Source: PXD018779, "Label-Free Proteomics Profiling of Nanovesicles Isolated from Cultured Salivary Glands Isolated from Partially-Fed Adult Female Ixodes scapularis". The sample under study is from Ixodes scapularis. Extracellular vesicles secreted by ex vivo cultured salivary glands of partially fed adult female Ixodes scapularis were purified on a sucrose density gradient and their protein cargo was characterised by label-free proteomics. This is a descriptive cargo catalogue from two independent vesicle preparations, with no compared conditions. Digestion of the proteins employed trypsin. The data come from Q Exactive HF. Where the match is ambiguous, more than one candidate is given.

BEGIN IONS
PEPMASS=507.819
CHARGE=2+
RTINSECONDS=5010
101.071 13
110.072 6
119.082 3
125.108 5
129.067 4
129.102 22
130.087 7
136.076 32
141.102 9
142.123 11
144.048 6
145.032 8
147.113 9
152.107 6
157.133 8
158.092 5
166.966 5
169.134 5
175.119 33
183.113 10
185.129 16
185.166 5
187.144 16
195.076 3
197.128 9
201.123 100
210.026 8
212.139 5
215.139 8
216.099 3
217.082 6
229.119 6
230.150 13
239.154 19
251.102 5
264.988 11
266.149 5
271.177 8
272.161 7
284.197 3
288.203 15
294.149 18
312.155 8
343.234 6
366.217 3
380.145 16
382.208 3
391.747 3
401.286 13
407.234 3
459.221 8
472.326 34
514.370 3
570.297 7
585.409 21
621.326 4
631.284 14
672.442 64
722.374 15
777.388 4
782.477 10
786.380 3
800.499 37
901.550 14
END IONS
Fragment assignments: 175.119 is y1 +R, 288.203 is y2 +L, 401.286 is y3 +I, 472.326 is y4 +A, 585.409 is y5 +L, 672.442 is y6 +S, 800.499 is y7 +Q, 901.550 is y8 +T, 215.139 is b2 +LT, 158.092 is y1-NH3, 271.177 is y2-NH3, 391.747 is y7-H2O++, 197.128 is b2-H2O, 187.144 is a2, 272.161 is internal-SLA, 101.071 is Q immonium
Peptide: LTQSLAILR, highly likely, 95%
Formula: C45H83N13O13
Theoretical neutral mass: 1013.6233 Da
Bond coverage: 8 of 8
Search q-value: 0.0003